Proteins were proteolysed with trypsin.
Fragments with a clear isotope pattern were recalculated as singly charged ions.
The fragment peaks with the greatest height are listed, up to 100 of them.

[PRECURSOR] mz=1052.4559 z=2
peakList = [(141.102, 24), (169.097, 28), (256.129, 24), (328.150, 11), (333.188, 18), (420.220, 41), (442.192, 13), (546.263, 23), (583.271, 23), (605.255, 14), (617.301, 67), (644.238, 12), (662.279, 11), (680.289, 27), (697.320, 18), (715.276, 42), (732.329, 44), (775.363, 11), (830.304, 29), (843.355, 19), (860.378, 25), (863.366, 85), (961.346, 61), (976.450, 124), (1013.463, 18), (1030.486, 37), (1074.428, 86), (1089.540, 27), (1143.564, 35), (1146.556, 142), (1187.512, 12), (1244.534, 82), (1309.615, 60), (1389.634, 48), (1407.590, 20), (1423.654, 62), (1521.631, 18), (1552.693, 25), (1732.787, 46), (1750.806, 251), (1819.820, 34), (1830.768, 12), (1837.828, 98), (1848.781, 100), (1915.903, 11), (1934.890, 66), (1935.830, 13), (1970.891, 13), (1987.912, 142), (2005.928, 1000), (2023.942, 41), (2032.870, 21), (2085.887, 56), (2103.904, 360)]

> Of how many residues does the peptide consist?
20 residues long.

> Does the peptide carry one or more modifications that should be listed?
Yes. To report: phosphorylation on S16.

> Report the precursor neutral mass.
The expression (m/z − 1.00728) × 2 evaluates to 2102.897 Da.

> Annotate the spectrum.
- 333.188: y3 +GTR
- 420.220: y4 +S
- 644.238: y6 +GS[Phospho]
- 715.276: y7 +A
- 830.304: y8 +D
- 961.346: y9 +M
- 1074.428: y10 +I
- 1187.512: y11 +I
- 1244.534: y12 +G
- 1407.590: y13 +Y
- 1521.631: y14 +N
- 1848.781: y17 +PTE
- 1935.830: y18 +S
- 2032.870: y19 +P
- 169.097: b2 +AP
- 256.129: b3 +S
- 583.271: b6 +PTE
- 697.320: b7 +N
- 860.378: b8 +Y
- 1030.486: b10 +GI
- 1143.564: b11 +I
- 1389.634: b13 +MD
- 546.263: y6-H3PO4
- 617.301: y7-H3PO4
- 732.329: y8-H3PO4
- 863.366: y9-H3PO4
- 976.450: y10-H3PO4
- 1089.540: y11-H3PO4
- 1146.556: y12-H3PO4
- 1309.615: y13-H3PO4
- 1423.654: y14-H3PO4
- 1552.693: y15-H3PO4
- 1750.806: y17-H3PO4
- 1830.768: y17-H2O
- 1837.828: y18-H3PO4
- 1934.890: y19-H3PO4
- 680.289: b7-NH3
- 843.355: b8-NH3
- 1013.463: b10-NH3
- 141.102: a2
- 2103.904: prec
- 328.150: int. PTE
- 442.192: int. PTEN
- 605.255: int. PTENY
- 662.279: int. PTENYG

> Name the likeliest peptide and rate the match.
APSPTENYGIIMDAGS[Phospho]SGTR - 95%